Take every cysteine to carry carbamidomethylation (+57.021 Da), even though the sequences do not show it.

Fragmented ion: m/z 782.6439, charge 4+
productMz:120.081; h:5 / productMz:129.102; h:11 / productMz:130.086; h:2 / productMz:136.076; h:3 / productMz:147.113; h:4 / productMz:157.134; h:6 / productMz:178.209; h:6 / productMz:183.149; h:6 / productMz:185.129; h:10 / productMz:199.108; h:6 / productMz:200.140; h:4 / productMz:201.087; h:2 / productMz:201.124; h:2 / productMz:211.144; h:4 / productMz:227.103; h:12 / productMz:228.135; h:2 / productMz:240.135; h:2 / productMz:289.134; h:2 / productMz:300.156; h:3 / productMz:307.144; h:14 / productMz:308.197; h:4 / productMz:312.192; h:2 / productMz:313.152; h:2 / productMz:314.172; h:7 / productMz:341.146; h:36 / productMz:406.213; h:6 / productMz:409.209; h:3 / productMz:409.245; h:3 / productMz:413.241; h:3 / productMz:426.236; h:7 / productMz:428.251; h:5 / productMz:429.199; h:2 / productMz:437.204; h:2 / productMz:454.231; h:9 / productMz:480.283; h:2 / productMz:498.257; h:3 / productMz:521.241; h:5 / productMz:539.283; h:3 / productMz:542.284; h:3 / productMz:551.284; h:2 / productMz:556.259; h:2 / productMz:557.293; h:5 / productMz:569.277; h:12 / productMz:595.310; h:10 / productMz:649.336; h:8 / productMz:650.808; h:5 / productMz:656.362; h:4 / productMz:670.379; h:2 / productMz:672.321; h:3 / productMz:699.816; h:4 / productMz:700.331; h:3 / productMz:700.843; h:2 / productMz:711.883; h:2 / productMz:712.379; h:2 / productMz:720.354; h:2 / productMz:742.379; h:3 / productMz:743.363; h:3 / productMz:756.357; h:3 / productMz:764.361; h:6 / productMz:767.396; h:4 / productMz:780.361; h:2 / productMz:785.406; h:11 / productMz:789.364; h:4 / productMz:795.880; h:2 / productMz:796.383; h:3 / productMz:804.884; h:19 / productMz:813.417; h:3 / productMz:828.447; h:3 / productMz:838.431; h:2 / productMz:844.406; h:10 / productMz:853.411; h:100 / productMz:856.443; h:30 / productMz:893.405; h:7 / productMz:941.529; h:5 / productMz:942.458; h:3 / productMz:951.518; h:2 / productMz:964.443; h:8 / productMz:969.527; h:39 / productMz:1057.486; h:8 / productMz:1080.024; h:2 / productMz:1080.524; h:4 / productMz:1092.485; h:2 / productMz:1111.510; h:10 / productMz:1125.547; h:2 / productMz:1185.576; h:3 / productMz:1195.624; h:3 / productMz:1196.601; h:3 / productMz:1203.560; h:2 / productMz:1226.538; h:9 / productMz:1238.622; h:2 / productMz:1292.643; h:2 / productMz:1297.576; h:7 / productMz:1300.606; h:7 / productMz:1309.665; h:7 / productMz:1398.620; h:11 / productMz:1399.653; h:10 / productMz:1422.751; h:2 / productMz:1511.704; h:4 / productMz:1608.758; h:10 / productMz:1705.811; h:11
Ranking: {"IAEVEKDAIPENLPPLTADFAEDKDVCK": "very high"}
Theoretical neutral mass: 3126.5431 Da; Mass error: +1.1 ppm; Explained intensity: 84%; Backbone bonds with an ion: 25 of 27; Residues the ladder does not order: I1-A2, P10-E11
Identified fragments: y1 = 147.113, y2 = 307.144, y3 = 406.213, y4 = 521.241, y5 = 649.336, y6 = 764.361, y7 = 893.405, y8 = 964.443, y9 = 1111.510, y9++ = 556.259, y10 = 1226.538, y11 = 1297.576, y12 = 1398.620, y12++ = 699.816, y13 = 1511.704, y13++ = 756.357, y14 = 1608.758, y14++ = 804.884, y15 = 1705.811, y15++ = 853.411, y15+++ = 569.277, y19++ = 1080.024, y19+++ = 720.354, b2 = 185.129, b3 = 314.172, b4 = 413.241, b5 = 542.284, b6 = 670.379, b7 = 785.406, b8 = 856.443, b9 = 969.527, b11 = 1195.624, b12 = 1309.665, b13 = 1422.751, b13++ = 711.883, b18++ = 951.518, y1-H2O = 129.102, y1-NH3 = 130.086, y2-H2O = 289.134, y14-H2O++ = 795.880, y15-H2O++ = 844.406, b7-H2O = 767.396, b8-H2O = 838.431, b12-NH3 = 1292.643, a2 = 157.134, a8 = 828.447, a9 = 941.529, internal-IP-CO = 183.149, internal-PE-CO = 199.108, internal-NL-CO = 200.140, internal-AE = 201.087, internal-IP = 211.144, internal-PE = 227.103, internal-NL = 228.135, internal-AEV = 300.156, internal-LPP = 308.197, internal-PLT = 312.192, internal-PEN = 341.146, internal-PPLT = 409.245, internal-KDAI = 428.251, internal-AEVE = 429.199, internal-IPEN = 454.231, internal-PPLTA = 480.283, internal-PLTAD = 498.257, internal-PENLP = 551.284, internal-PPLTAD = 595.310, imm F = 120.081, b13++ isotope = 712.379, y14-H2O++ isotope = 796.383, y19++ isotope = 1080.524

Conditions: The specimen is from Borreliella burgdorferi. Sample details: run type: fraction series; strain: B31-5A4; extract: total proteome, high pH reversed-phase fractionation; fraction: fraction 11.